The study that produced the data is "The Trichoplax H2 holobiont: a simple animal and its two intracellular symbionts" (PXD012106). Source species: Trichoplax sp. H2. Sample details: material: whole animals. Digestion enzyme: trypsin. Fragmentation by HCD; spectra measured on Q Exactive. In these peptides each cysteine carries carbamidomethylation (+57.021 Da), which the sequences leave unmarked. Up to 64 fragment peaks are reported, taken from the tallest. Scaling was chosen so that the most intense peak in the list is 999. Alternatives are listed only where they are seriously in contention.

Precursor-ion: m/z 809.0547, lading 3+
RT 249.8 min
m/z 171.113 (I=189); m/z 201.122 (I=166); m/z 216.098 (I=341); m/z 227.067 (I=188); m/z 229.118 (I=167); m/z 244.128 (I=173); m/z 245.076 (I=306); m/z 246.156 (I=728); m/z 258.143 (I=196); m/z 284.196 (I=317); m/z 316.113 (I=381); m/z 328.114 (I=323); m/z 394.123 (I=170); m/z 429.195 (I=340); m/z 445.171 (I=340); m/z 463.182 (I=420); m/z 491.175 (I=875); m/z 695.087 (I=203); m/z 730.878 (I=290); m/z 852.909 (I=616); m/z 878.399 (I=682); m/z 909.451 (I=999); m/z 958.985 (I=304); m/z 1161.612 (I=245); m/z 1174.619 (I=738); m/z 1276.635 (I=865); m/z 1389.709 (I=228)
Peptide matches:
1) EDTYVIDEAIDEETLEGEKVK	probable, 90%
Mods: none
Elemental formula: C104H165N23O43
Theoretical neutral mass: 2424.1432 Da
Precursor mass error: -0.4 ppm
Share of listed intensity explained: 60%
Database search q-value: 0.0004
Observed mass: 2424.142 Da
Residues the ladder does not order: E1-D2, T3-Y4, D7-E8, E12-K21
What each peak is: 909.451 [y16++]; 491.175 [b4-H2O]; 1276.635 [y11]; 852.909 [y15++]; 316.113 [int. DEA]; 429.195 [int. IDEA]; 328.114 [b3-H2O]; 245.076 [b2]; 958.985 [y17++]; 730.878 [y13++]; 1161.612 [y10]; 1389.709 [y12]; 258.143 [int. EK]; 227.067 [b2-H2O]; 229.118 [int. ID]; 201.122 [int. ID-CO]